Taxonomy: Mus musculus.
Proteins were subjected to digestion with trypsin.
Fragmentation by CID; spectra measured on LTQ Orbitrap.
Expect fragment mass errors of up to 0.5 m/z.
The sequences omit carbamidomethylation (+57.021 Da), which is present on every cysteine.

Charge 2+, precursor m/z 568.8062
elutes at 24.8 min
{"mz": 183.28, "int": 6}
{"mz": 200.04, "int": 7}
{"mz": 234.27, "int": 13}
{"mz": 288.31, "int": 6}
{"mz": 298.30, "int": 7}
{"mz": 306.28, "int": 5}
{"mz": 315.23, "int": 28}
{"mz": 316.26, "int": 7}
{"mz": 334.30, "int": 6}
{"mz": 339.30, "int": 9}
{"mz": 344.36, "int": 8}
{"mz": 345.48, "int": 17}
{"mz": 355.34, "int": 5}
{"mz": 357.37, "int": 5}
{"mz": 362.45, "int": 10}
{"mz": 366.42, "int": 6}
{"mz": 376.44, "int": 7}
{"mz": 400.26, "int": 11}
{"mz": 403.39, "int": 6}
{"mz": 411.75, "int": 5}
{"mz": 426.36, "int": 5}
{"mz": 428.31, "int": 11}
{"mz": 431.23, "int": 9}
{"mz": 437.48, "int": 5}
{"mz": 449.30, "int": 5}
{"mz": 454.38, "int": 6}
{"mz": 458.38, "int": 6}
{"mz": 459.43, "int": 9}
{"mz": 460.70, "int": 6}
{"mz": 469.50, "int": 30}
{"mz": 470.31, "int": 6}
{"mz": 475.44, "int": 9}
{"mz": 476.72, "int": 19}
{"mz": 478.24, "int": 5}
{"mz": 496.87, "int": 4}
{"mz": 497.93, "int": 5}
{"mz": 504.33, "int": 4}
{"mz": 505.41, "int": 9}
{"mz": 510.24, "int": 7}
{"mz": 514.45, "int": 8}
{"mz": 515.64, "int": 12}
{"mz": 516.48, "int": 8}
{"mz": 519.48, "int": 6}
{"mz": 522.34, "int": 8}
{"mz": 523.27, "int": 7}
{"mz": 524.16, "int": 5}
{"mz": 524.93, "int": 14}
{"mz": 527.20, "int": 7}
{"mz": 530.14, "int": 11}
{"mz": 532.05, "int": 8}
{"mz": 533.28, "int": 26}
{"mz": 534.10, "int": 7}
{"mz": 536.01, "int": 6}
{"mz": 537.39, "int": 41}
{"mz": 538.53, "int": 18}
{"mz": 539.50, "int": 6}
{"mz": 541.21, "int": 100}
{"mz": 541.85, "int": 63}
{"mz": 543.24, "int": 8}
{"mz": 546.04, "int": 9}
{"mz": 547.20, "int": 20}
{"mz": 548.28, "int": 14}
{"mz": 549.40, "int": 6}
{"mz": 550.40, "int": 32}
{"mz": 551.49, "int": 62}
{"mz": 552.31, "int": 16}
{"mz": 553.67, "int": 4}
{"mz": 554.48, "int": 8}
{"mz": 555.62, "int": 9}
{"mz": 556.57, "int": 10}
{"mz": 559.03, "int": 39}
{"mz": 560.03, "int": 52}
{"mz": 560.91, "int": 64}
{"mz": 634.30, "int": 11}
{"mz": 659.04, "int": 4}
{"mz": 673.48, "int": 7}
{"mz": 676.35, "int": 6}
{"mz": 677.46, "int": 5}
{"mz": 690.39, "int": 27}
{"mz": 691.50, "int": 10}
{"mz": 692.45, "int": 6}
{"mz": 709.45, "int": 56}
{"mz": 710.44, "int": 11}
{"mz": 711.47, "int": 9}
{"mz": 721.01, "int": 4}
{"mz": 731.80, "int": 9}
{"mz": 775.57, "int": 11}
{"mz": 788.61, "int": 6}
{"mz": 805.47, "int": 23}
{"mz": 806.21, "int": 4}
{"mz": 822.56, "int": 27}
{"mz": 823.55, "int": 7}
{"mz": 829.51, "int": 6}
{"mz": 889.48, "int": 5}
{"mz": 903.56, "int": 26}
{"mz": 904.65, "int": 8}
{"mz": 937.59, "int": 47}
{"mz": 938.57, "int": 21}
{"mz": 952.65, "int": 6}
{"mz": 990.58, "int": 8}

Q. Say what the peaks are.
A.
* 234.27 = y2
* 315.23 = b3
* 344.36 = y3-18
* 400.26 = a4
* 428.31 = b4
* 458.38 = y4-17
* 469.50 = y8(2+)
* 475.44 = y4
* 554.48 = y5-18
* 560.03 = prec-18(2+)
* 709.45 = y6
* 710.44 = y6 iso1
* 775.57 = b7
* 822.56 = y7
* 823.55 = y7 iso1
* 903.56 = b8
* 904.65 = b8 iso1
* 937.59 = y8
* 938.57 = y8 iso1
* 990.58 = b9

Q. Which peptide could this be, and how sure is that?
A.
1. AQDLHPLQSK | secure

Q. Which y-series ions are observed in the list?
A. y2, y4, y6, y7 and y8.

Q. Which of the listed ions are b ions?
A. b3, b4, b7, b8 and b9.

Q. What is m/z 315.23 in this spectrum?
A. What appears at m/z 315.23 is b3, namely the first 3 residues (AQD), charge 1+.